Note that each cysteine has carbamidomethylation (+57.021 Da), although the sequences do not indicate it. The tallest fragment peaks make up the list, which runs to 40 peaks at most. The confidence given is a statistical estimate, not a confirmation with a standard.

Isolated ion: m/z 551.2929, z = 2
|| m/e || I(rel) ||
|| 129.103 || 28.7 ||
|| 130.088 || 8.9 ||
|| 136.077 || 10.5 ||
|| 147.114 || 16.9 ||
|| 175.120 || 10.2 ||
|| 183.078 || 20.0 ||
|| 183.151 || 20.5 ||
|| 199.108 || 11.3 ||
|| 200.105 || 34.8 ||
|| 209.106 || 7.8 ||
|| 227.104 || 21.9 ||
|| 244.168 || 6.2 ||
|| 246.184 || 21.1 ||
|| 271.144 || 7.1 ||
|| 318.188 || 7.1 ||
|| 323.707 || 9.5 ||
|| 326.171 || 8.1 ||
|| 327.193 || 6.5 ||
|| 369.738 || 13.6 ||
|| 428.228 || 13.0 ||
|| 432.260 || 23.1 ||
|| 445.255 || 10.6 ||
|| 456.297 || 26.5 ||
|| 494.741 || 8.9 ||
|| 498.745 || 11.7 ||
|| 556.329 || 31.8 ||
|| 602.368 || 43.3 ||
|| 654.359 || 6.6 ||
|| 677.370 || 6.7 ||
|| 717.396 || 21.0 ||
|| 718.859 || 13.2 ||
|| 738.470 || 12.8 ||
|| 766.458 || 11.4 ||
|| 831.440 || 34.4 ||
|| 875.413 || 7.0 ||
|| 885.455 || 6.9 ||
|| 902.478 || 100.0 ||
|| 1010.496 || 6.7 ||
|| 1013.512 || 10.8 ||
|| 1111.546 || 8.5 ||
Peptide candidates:
  AQANDGLGSLR, 99%
Formula: C44H76N16O17 | Precursor error: +12.5 ppm | Matched intensity: 45% | Cleavages seen: 6 of 10 | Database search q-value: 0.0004 | Observed mass: 1100.571 Da
Fragment ions: y1 at 175.120; y4 at 432.260; y6 at 602.368; y7 at 717.396; y8 at 831.440; y9 at 902.478; b2 at 200.105; b3 at 271.144; y9-NH3 at 885.455; y10-NH3 at 1013.512; b2-NH3 at 183.078

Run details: The sample was digested using trypsin. Precursors were fragmented using HCD; instrument: Orbitrap Fusion Lumos.